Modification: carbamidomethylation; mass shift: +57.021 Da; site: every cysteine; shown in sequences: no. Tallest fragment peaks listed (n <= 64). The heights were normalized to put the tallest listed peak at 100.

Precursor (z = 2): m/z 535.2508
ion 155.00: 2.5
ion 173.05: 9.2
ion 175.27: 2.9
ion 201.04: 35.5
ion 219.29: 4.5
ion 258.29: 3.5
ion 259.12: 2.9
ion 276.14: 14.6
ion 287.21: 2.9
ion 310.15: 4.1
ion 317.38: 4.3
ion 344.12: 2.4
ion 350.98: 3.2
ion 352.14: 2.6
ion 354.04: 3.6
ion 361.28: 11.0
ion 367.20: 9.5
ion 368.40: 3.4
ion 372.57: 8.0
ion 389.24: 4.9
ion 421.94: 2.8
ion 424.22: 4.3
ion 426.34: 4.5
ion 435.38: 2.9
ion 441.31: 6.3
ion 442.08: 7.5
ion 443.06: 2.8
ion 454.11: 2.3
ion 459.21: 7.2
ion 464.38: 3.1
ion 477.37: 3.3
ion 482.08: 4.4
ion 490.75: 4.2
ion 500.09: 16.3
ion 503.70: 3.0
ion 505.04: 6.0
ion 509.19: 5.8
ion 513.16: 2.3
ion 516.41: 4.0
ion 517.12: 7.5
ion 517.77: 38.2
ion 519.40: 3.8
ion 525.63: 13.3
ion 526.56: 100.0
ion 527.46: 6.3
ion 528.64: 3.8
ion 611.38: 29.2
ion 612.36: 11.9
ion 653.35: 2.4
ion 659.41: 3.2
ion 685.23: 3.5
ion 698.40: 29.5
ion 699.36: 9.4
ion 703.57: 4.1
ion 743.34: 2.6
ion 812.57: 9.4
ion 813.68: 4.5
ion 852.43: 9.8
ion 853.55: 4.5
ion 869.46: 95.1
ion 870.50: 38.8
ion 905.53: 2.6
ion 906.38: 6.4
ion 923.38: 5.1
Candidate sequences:
1) AEGNSPFGYK, probability 0.99
PTMs: none
Calculated mass: 1068.4876 Da
Precursor mass error: -0.5 ppm
Bond coverage: 8 of 9
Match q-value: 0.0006
From protein: Putative tricarboxylic transport membrane protein (HNR31_002915, A0A7V9Z8W0)
Protein positions: 115-124
Residues whose order the peaks leave open: P6-F7
Peaks accounted for:
173.05 → a2
201.04 → b2
258.29 → b3
310.15 → y2
344.12 → a4
367.20 → y3
441.31 → b5-H2O
459.21 → b5
500.09 → y9++
526.56 → precursor-H2O++
611.38 → y5
612.36 → y5 13C
698.40 → y6
699.36 → y6 13C
743.34 → b8-NH3
812.57 → y7
813.68 → y7 13C
852.43 → y8-NH3
853.55 → y8-NH3 13C
869.46 → y8
870.50 → y8 13C
906.38 → b9-NH3
923.38 → b9

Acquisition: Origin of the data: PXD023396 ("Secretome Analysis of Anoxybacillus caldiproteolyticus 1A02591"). The specimen is from Thermaerobacillus caldiproteolyticus. Secreted proteases of a thermophilic deep-sea hydrothermal vent bacterium were surveyed to understand its role in organic nitrogen degradation. The strain was grown in casein medium and the culture supernatant proteome was analysed in a single run. Experimental condition: strain: 1A02591; material: culture supernatant (secretome); medium: casein medium (0.3% casein, 0.2% yeast extract, artificial seawater, pH 7.5); time: 12 h growth at 55°C; extract: TCA/acetone precipitated proteins, trypsin digest; genome: JAEILW000000000. Digestion was done with trypsin. Measured on LTQ Orbitrap Elite (CID). Fragment tolerance: 0.5 m/z.